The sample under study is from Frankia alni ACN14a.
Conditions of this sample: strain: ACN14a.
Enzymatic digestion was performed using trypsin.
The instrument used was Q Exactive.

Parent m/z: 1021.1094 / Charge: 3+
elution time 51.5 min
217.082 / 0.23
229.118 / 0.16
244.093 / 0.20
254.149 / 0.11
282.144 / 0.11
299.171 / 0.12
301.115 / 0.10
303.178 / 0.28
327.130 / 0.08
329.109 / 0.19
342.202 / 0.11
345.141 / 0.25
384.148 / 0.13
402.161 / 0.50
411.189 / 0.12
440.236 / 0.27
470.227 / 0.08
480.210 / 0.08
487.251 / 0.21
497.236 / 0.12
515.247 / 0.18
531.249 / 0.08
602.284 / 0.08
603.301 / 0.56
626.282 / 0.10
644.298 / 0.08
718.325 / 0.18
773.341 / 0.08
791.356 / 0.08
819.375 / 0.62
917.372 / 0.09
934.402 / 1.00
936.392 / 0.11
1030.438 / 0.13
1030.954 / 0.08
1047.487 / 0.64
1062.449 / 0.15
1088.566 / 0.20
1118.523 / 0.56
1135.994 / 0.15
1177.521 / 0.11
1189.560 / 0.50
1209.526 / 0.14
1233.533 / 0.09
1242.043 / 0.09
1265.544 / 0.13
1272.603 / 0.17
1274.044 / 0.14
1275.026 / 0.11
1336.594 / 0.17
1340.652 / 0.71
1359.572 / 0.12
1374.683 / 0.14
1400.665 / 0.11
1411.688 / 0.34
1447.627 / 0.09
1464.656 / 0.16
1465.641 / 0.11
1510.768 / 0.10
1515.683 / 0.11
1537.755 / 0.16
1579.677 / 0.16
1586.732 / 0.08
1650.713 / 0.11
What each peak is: y2 +QR at 303.178, y3 +H at 440.236, y4 +Y at 603.301, y5 +D at 718.325, y6 +T at 819.375, y7 +D at 934.402, y8 +I at 1047.487, y9 +A at 1118.523, y10 +A at 1189.560, y11 +M(ox) at 1336.594, y12 +Q at 1464.656, y13 +D at 1579.677, y14 +A at 1650.713, y18(2+) at 1062.449, y19(2+) +F at 1135.994, y20(2+) +F at 1209.526, y21(2+) +E at 1274.044, b2 +TD at 217.082, b3 +Q at 345.141, b4 +G at 402.161, b5 +I at 515.247, b7 +EF at 791.356, y7-NH3 at 917.372, y11-CH4SO at 1272.603, y12-CH4SO at 1400.665, y12-NH3 at 1447.627, y13-CH4SO at 1515.683, y20-CH4SO(2+) at 1177.521, y21-CH4SO(2+) at 1242.043, b3-H2O at 327.130, b4-H2O at 384.148, b5-H2O at 497.236, b6-H2O at 626.282, b7-H2O at 773.341, b11-NH3 at 1265.544, a5 at 487.251, int ID at 229.118, int DQ at 244.093, int QGI at 299.171, int DQG at 301.115
Assignment: TDQGIEFFTQDEADQM(ox)AAIDTDYHQR
Chance of being right: 99%
Close rivals: nothing close
Mods: oxidation on M16; Elemental formula: C129H189N35O50S; Precursor error: +0.7 ppm; Backbone bonds with an ion: 20 of 25; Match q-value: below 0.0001; Taxon: Frankia alni; Neutral mass: 3060.306 Da; Residues the ladder does not order: T1-D2, T9-E12, Q25-R26